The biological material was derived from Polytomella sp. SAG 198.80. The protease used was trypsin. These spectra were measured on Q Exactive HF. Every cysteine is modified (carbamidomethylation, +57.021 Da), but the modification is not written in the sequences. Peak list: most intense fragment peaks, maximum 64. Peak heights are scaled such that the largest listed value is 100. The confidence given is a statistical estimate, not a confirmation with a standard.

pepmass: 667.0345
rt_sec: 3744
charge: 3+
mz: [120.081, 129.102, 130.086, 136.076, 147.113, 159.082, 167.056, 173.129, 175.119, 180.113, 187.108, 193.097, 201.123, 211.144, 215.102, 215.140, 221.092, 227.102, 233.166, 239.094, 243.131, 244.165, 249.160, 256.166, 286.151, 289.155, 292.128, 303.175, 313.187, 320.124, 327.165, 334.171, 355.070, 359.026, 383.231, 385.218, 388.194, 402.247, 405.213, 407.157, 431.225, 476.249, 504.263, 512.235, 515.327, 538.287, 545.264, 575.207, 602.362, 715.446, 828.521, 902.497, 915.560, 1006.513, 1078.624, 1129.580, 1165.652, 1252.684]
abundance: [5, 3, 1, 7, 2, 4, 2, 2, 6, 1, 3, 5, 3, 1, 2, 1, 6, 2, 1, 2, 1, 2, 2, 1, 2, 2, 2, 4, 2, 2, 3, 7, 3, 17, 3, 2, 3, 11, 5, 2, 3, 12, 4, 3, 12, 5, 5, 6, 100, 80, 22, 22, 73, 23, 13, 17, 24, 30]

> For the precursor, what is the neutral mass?
The value is 1998.082 Da, the product of (m/z − 1.00728) and 3.

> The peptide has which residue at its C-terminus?
R, arginine.

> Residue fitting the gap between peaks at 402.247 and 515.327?
Gap: 113.080 | Match: leucine or isoleucine (L/I) | Residue mass: 113.084

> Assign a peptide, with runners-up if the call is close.
1. GYLAALSASSYSLISLVQR (99%)

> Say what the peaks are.
602.362 = y(5); 715.446 = y(6); 915.560 = y(8); 1252.684 = y(11); 1165.652 = y(10); 828.521 = y(7); 1078.624 = y(9); 476.249 = b(5); 515.327 = y(4); 402.247 = y(3); 136.076 = Y immonium; 221.092 = b(2); 175.119 = y(1); 405.213 = b(4); 193.097 = a(2); 303.175 = y(2); 201.123 = internal LS; 385.218 = y(3)-NH3; 286.151 = y(2)-NH3; 173.129 = internal LS-CO; 256.166 = internal LAA

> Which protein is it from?
Enoyl-ACP reductase (PPAR00522_LOCUS22069, A0A7S0VLZ7, Polytomella parva), residues 222 to 240 (other genes whose proteins hold it: 1).

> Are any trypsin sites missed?
None were missed.

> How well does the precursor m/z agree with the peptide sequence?
Against the calculated m/z of 667.0335, the error is +1.5 ppm.